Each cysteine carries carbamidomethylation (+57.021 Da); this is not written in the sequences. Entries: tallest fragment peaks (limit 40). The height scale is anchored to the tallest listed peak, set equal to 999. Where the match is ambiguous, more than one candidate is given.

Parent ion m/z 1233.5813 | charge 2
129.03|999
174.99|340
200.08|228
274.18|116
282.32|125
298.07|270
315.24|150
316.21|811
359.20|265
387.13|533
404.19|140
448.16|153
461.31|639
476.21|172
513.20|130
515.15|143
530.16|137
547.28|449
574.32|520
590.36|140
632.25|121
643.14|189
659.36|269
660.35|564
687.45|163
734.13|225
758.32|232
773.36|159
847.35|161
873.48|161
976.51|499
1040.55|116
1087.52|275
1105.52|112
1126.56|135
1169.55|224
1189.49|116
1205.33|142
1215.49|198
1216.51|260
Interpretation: LSDAKPTTAYNVNDELSGWNDR
Confidence: highly likely
Mods: none
Formula: C105H160N30O39
Calculated mass: 2465.1459 Da
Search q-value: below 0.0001
Species: Salmonella phage
Residues the ladder does not order: L1-D3, P6-V12, N13-E15, S17-G18, N20-D21
Matched peaks: 174.99 (y1) | 298.07 (b3-18) | 316.21 (b3) | 359.20 (a4) | 387.13 (b4) | 404.19 (y3) | 515.15 (b5) | 590.36 (y4) | 734.13 (y6) | 847.35 (y7) | 976.51 (y8 or y17(2+)) | 1040.55 (y18(2+)) | 1205.33 (y10)

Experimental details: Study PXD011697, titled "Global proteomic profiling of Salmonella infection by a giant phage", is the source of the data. The sample comes from Salmonella phage SPN3US. Sample details: material: cells; medium: M9CA medium with glucose. Protease for the digest: trypsin. The mass spectrometer was Orbitrap Fusion Lumos. Low-resolution MS/MS; allow 0.5 m/z on fragment masses.